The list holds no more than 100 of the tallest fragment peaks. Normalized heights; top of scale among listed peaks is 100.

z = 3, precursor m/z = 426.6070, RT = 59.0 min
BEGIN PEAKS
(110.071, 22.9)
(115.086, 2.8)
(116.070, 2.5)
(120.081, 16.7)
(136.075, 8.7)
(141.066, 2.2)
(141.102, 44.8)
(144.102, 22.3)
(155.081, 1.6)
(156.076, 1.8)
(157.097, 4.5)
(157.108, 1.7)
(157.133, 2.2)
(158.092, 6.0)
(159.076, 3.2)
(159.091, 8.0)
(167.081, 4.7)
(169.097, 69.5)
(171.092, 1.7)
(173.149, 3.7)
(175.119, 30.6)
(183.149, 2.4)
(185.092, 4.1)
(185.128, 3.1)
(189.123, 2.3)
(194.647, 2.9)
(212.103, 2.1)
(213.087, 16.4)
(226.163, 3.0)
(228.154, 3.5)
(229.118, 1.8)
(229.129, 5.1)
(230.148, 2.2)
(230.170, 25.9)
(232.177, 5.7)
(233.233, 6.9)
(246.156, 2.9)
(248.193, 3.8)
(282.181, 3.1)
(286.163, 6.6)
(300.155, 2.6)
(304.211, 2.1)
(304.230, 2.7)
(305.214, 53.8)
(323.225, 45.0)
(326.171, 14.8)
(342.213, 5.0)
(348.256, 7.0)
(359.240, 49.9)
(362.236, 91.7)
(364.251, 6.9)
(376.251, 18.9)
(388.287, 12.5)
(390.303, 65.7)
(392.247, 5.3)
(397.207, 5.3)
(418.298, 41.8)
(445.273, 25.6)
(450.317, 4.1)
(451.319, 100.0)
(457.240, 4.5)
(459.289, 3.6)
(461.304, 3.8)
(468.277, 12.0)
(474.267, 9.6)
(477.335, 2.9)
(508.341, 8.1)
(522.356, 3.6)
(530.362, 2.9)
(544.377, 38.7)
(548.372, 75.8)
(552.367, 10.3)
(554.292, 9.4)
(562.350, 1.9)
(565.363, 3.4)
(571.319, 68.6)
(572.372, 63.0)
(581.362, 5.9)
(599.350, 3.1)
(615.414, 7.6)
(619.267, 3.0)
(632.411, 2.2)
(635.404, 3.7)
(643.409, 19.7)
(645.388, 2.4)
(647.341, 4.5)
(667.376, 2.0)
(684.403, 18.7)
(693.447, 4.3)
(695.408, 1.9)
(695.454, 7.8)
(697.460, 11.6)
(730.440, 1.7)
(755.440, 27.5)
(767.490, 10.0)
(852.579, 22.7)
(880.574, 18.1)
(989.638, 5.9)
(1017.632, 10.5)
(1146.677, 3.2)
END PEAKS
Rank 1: [+304.2071]-GPLASPK[+304.2071] (high)
Mods: a TMTpro tag on the N-terminus and a TMTpro tag on K7; Error: -0.7 ppm; Bond coverage: 6 of 6; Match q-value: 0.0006; Source protein: Collagen alpha-1(X) chain (Col10a1, Q05306); Position in protein: 33-39; Species: Mus musculus; Precursor neutral mass: 1276.799 Da; Residues the ladder does not order: none
Assignments: 226.16 (y1^2), 282.18 (internal-PLA), 305.21 (tag ion), 362.24 (b1), 451.32 (y1), 459.29 (b2), 530.36 (y2-H2O), 544.38 (a3), 548.37 (y2), 572.37 (b3), 615.41 (a4), 635.40 (y3), 643.41 (b4), 730.44 (b5)

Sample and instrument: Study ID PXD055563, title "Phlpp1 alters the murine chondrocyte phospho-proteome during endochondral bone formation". Organism(s): Mus musculus. Sample conditions: material: chondrocytes; extract: total protein (unenriched); fraction: 02. enzyme=trypsin. Acquired on Orbitrap Fusion Lumos.